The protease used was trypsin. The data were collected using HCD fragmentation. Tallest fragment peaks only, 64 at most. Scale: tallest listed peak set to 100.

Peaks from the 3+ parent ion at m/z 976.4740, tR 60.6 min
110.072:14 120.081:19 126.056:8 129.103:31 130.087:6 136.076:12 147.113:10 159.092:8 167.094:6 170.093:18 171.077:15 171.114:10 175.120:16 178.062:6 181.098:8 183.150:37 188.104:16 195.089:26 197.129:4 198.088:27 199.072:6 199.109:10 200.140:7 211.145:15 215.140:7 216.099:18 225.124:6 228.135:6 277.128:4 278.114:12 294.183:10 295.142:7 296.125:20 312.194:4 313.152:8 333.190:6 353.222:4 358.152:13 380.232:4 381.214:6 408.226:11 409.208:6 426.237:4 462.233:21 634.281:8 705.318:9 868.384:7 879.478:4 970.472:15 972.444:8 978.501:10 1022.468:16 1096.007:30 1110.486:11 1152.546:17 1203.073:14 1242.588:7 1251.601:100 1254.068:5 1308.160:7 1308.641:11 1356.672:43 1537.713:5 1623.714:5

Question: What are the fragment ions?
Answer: 175.120: y1, 333.190: y3, 462.233: y4, 634.281: y6, 705.318: y7, 868.384: y8, 1110.486: y11, 1623.714: y15, 1022.468: y18 2+, 1096.007: y19 2+, 1152.546: y20 2+, 1203.073: y21 2+, 1251.601: y22 2+, 1356.672: y24 2+, 216.099: b2, 313.152: b3, 426.237: b4, 1242.588: y22-H2O 2+, 198.088: b2-H2O, 199.072: b2-NH3, 295.142: b3-H2O, 296.125: b3-NH3, 408.226: b4-H2O, 409.208: b4-NH3, 188.104: a2, 970.472: p-H2O 3+, 171.114: int. PT-CO, 181.098: int. PT-H2O, 183.150: int. PL-CO, 197.129: int. TL-H2O, 199.109: int. PT, 211.145: int. PL, 215.140: int. TL, 294.183: int. LPT-H2O, 312.194: int. LPT, 120.081: imm F, 136.076: imm Y, 159.092: imm W

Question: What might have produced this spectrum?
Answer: QSPLPTLFTYRPTWEGGQYAGDEASR (prob. 0.99)

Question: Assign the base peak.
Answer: m/z 1251.601 represents y22 2+, namely the last 22 residues (PTLFTYRPTWEGGQYAGDEASR), charge 2+.

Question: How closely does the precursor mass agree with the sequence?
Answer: The calculated m/z comes out at 976.4701, for an error of +4.0 ppm.